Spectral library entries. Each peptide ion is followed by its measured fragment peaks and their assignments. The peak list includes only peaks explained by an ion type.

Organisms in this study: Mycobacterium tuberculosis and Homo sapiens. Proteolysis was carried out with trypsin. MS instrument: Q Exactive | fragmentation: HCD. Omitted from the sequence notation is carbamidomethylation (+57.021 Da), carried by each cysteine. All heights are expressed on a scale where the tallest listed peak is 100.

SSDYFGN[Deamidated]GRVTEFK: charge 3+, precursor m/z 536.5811
102.055  34 immonium E
120.081  100 immonium F
129.102  46 y1-H2O
130.086  28 y1-NH3
136.075  100 immonium Y
147.076  65 a2
147.112  43 y1
157.060  31 b2-H2O
173.128  5 internal VT-CO
175.071  37 b2
201.123  5 internal VT
203.066  5 internal SD
205.096  6 internal FG
251.102  79 internal DY-CO
272.087  35 b3-H2O
276.169  7 y2-H2O
279.096  21 internal DY
283.143  24 internal YF-CO
290.097  22 b3
294.180  52 y2
311.138  6 internal YF
320.123  5 internal FGN[Deamidated]
366.129  5 internal SDY
405.214  4 y3-H2O
418.733  32 y7 2+
476.246  11 y8 2+
504.757  35 y9 2+
578.291  50 y10 2+
659.823  19 y11 2+
717.335  13 y12 2+
836.462  23 y7
951.486  13 y8
990.501  9 y9-H2O
991.486  7 y9-NH3
1008.508  51 y9
1155.573  22 y10
How sure: 0.99

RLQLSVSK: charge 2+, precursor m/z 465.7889
101.071  8 immonium Q
101.107  6 immonium K
112.087  7 immonium R-NH3
129.102  100 y1-H2O
130.086  50 y1-NH3
147.112  57 y1
159.112  6 internal SV-CO
173.128  5 internal LS-CO
187.108  5 internal SV
201.123  6 internal LS
216.134  24 y2-H2O
234.144  64 y2
270.192  5 b2
290.681  14 b5-H2O 2+
299.686  9 b5 2+
398.249  21 b3
456.783  10 precursor-H2O 2+
457.278  6 precursor-NH3 2+
483.338  12 a4
511.334  22 b4
570.371  13 a5
580.355  28 b5-H2O
598.365  67 b5
669.438  85 a6
697.433  49 b6
756.471  29 a7
766.457  7 b7-H2O
784.465  28 b7
How sure: 0.99

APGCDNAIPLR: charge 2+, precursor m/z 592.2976
127.086  10 internal PG-CO
133.043  15 immonium C(cam)
141.102  37 a2
155.081  14 internal PG
157.133  12 internal AI-CO
158.092  9 y1-NH3
169.097  21 b2
175.118  54 y1
185.128  9 internal AI
186.088  6 internal NA
211.143  7 internal IP
226.118  11 b3
315.109  15 internal PGC
368.228  16 y3-NH3
385.255  100 y3
430.139  15 internal PGCD
498.339  21 y4
556.778  53 y10 2+
569.375  18 y5
598.196  10 b6-NH3
615.220  8 b6
683.419  36 y6
798.445  30 y7
958.478  25 y8
1015.496  80 y9
How sure: 0.99